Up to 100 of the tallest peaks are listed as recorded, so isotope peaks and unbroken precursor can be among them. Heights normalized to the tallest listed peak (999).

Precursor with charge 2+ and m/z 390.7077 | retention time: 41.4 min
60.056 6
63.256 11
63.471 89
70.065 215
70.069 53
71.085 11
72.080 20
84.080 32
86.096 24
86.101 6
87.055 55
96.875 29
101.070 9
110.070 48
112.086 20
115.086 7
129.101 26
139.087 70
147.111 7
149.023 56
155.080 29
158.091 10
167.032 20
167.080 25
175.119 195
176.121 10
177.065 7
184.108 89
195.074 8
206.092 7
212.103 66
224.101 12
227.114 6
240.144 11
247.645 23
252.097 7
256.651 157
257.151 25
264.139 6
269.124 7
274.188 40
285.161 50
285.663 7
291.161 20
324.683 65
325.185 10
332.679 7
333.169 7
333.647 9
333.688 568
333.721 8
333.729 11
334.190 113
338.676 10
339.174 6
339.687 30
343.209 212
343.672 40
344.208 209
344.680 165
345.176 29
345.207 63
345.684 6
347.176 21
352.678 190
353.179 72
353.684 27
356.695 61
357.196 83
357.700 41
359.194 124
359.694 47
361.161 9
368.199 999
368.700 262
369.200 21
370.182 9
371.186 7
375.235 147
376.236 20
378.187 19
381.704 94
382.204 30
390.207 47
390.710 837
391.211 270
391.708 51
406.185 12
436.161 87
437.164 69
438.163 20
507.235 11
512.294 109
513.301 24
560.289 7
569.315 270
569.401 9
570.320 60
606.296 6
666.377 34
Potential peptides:
* [Carbamidomethyl]-GPGHTVR (0.85)
Modifications: carbamidomethylation on the N-terminus
Chemical formula: C32H53N13O10
Calculated mass: 779.4038 Da
Error: -3.8 ppm
Share of listed intensity explained: 50%
Neutral mass: 779.401 Da
Order taken from the database: none
Annotated peaks:
390.710 p(2+)
333.688 y6(2+)
569.315 y5
391.211 p(2+) 13C
70.065 Imm-P
175.119 y1
256.651 y4(2+)
375.235 y3
334.190 y6(2+) 13C
512.294 y4
381.704 p-H2O(2+)
184.108 a2
212.103 b2
324.683 y6-H2O(2+)
570.320 y5 13C
87.055 a1
285.161 y5(2+)
110.070 Imm-H
274.188 y2
382.204 p-H2O(2+) 13C
155.080 internal-PG
257.151 y4(2+) 13C
513.301 y4 13C
247.645 y4-H2O(2+)
376.236 y3 13C
72.080 Imm-V
112.086 Imm-R-NH3
378.187 a4
406.185 b4
507.235 b5
325.185 y6-H2O(2+) 13C
176.121 y1 13C
158.091 y1-NH3
269.124 b3
285.663 y5(2+) 13C
606.296 b6

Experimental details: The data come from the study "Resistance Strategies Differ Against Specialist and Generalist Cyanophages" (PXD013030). Sample details: organism: Synechococcus; treatment: cyanophage infection. Proteins were digested with trypsin. Data were collected with HCD fragmentation on Q Exactive.